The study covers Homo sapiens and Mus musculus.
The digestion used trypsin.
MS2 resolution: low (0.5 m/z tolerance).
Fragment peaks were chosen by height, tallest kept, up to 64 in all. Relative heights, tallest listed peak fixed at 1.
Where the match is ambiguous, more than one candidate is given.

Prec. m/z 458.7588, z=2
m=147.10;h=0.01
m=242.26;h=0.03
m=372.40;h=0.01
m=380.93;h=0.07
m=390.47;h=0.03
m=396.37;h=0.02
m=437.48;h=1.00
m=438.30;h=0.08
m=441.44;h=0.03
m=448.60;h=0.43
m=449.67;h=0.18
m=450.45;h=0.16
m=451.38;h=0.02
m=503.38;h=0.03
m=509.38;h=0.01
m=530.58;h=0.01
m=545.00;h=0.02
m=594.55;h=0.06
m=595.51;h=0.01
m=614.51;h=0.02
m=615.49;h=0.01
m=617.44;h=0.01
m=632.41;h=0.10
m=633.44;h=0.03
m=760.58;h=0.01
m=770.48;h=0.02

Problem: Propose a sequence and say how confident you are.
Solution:
1. [+57.0215]-VQELKDK: 85%

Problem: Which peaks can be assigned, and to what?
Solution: 380.93: y6++; 390.47: y3; 503.38: y4; 614.51: y5-H2O; 632.41: y5; 633.44: y5 isotope; 770.48: b6

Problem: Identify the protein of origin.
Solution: Dystonin (DST, Q03001, Homo sapiens), residues 4572 to 4578; number of other genes with the same peptide: 1.